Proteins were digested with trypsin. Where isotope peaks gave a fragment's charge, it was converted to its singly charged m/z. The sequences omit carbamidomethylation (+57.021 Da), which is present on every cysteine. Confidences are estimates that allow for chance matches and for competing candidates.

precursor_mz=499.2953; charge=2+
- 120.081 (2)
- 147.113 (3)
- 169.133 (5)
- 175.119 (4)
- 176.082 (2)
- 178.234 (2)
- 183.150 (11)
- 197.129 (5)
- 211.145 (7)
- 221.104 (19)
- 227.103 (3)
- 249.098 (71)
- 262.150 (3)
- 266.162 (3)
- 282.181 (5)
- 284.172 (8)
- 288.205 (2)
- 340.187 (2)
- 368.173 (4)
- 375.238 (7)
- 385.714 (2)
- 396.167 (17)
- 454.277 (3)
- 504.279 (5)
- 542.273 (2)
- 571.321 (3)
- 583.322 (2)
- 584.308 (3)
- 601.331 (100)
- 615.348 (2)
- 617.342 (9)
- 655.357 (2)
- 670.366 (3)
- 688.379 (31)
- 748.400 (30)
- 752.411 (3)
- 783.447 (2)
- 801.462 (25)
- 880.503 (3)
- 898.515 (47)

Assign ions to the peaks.
y1 (147.113), y2 (284.172), y4 (454.277), y5 (617.342), y6 (688.379), y7 (801.462), y8 (898.515), b2 (197.129), b6 (601.331), y2-H2O (266.162), b6-H2O (583.322), a2 (169.133), PL-CO internal (183.150), PL internal (211.145), PLA internal (282.181), PLAYGI internal (615.348)

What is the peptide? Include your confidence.
VPLAYGIHK [almost certain]

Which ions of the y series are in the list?
y1, y2, y4, y5, y6, y7 and y8.

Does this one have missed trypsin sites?
The peptide contains none.